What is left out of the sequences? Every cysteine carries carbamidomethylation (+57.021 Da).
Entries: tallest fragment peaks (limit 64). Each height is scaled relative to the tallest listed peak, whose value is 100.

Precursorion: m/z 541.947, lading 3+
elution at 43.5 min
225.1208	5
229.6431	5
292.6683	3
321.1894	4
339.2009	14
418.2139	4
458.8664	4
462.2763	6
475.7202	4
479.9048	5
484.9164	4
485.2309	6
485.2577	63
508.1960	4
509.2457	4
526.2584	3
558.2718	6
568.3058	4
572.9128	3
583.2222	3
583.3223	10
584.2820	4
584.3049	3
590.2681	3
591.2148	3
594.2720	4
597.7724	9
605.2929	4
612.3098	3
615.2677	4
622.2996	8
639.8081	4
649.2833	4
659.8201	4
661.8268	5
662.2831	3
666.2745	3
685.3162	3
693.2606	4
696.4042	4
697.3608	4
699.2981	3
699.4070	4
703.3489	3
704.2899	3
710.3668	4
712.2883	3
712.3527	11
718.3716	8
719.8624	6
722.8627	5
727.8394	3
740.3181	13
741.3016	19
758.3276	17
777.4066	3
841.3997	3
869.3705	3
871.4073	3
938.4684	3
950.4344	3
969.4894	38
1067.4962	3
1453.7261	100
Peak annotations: 1453.7261 is y13, 741.3016 is y7-NH3, 758.3276 is y7, 339.2009 is int(PIQ), 740.3181 is y7-H2O, 583.3223 is int(PIQFP), 718.3716 is y13-H2O++, 622.2996 is y11++, 558.2718 is y10++, 508.1960 is int(PIGSE[Cation:Al]), 696.4042 is int(PIQFPI), 871.4073 is y8
Top candidate: AVPIQFPIGSESNLK plus an aluminium ion in place of three protons (+23.958 Da), site not determined
Assignment confidence: less likely

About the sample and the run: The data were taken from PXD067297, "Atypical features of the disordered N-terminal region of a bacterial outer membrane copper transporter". Taxonomy: Caulobacter vibrioides NA1000. Sample conditions: strain: NA1000; medium: PYE. The peptides come from proteins digested with trypsin. Source instrument: timsTOF Pro.